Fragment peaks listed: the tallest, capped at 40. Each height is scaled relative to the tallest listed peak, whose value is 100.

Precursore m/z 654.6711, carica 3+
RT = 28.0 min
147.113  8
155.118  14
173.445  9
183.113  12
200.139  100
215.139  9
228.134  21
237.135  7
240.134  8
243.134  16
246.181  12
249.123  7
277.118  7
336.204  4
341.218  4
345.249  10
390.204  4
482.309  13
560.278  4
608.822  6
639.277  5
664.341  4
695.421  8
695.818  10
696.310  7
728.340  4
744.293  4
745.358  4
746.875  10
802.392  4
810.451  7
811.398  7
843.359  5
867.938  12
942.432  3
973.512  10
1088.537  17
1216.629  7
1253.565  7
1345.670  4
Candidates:
1. NILEFEKDYDNVHVVK (confidence 99%)
PTMs: none; Elemental formula: C89H136N22O28; Calculated mass: 1960.9894 Da; Intensity explained: 77%; Cleavages seen: 13 of 15; From protein: ATP-dependent DNA helicase PcrA (pcrA, Q18D66); Location: 261-276; Protein's organism: Clostridioides difficile; Order not shown by the fragments: N1-I2, N11-V12
Ions assigned: 147.113 y1, 200.139 a2, 215.139 int. LE-CO, 228.134 b2, 237.135 int. VH, 243.134 int. LE, 246.181 y2, 249.123 int. EF-CO, 277.118 int. EF, 336.204 int. VHV, 341.218 b3, 345.249 y3, 390.204 int. LEF, 482.309 y4, 608.822 y10 2+, 664.341 y11-H2O 2+, 695.421 y6, 746.875 y12 2+, 802.392 y13-H2O 2+, 810.451 y7, 811.398 y13 2+, 867.938 y14 2+, 973.512 y8, 1088.537 y9, 1216.629 y10, 1345.670 y11

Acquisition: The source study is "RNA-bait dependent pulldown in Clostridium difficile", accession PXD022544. Material from Clostridioides difficile 630 was analysed. Conditions of this sample: strain: 630; material: cell lysate; extract: RNA-bait pull-down eluate (streptavidin beads). The protease here was trypsin. Acquisition details: instrument Orbitrap Fusion, fragmentation HCD.